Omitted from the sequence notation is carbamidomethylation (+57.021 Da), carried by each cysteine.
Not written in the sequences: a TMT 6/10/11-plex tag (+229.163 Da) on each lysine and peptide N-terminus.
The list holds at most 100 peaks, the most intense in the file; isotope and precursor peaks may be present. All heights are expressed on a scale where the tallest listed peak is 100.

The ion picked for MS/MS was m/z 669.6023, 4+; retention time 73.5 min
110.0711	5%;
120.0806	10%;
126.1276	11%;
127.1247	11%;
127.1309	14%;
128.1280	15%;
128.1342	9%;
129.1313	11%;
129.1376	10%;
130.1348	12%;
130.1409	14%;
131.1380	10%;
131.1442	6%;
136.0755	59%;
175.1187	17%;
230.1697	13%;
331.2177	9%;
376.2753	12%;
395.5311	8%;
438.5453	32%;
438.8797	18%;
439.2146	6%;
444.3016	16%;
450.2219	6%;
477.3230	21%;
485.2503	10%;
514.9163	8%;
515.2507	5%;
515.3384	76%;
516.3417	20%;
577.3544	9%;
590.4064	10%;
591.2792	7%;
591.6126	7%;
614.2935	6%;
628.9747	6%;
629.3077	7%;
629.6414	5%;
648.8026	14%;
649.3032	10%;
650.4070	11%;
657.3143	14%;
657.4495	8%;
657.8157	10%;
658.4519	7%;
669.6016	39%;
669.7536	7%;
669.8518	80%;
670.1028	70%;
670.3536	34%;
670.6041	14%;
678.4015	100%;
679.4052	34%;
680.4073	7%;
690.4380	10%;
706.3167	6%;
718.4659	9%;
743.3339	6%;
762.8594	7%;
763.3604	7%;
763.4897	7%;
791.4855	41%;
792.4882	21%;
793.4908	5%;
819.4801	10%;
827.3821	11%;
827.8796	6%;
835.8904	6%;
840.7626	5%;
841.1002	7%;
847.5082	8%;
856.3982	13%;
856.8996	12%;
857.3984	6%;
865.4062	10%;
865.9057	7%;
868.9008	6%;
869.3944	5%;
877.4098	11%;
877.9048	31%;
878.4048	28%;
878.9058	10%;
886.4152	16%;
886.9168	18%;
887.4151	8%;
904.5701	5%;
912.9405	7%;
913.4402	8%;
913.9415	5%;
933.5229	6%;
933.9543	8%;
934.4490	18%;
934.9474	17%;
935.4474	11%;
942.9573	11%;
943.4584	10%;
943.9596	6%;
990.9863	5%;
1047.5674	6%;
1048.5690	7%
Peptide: TLAYIITELDEREREEFYR [confident, 99%]
Modified residues: only the fixed ones
Precursor mass error: -0.2 ppm
Intensity explained: 83%
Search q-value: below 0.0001
Source protein: V-type proton ATPase subunit D (Atp6v1d, P57746)
Residues: 183-201
Taxon: Mus musculus
Precursor neutral mass: 2674.380 Da
Peak labels: 175.12 is y1, 485.25 is y3, 614.29 is y4, 743.33 is y5, 450.22 is y6^2, 395.53 is y8^3, 657.31 is y9^2, 438.55 is y9^3, 835.89 is y12^2, 886.42 is y13^2, 591.28 is y13^3, 942.96 is y14^2, 628.97 is y14^3, 331.22 is b1, 444.30 is b2, 515.34 is b3, 678.40 is b4, 791.49 is b5, 904.57 is b6, 648.80 is y9-NH3^2, 706.32 is y10-NH3^2, 762.86 is y11-NH3^2, 827.38 is y12-NH3^2, 877.41 is y13-H2O^2, 877.90 is y13-NH3^2, 933.95 is y14-H2O^2, 934.45 is y14-NH3^2, 990.99 is y15-NH3^2, 650.41 is a4, 763.49 is a5, 669.60 is precursor^4, 120.08 is imm. F, 136.08 is imm. Y, 230.17 is intact tag, 126.13 is reporter ion, 127.12 is reporter ion, 127.13 is reporter ion, 128.13 is reporter ion, 128.13 is reporter ion, 129.13 is reporter ion, 129.14 is reporter ion, 130.13 is reporter ion, 130.14 is reporter ion, 131.14 is reporter ion, 131.14 is reporter ion, 438.88 is y9^3 M+1, 439.21 is y9^3 M+2, 516.34 is b3 M+1, 591.61 is y13^3 M+1, 629.31 is y14^3 M+1, 629.64 is y14^3 M+2, 649.30 is y9-NH3^2 M+1, 657.82 is y9^2 M+1, 669.85 is precursor^4 M+1, 670.10 is precursor^4 M+2, 670.35 is precursor^4 M+3, 679.41 is b4 M+1, 680.41 is b4 M+2, 763.36 is y11-NH3^2 M+1, 792.49 is b5 M+1, 793.49 is b5 M+2, 827.88 is y12-NH3^2 M+1, 878.40 is y13-NH3^2 M+1, 878.91 is y13-NH3^2 M+2, 886.92 is y13^2 M+1, 887.42 is y13^2 M+2, 934.95 is y14-NH3^2 M+1, 935.45 is y14-NH3^2 M+2, 943.46 is y14^2 M+1, 943.96 is y14^2 M+2

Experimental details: Taxonomy: Mus musculus. Protease for the digest: trypsin. For these measurements the instrument was Orbitrap Exploris 240 and fragmentation was done by HCD.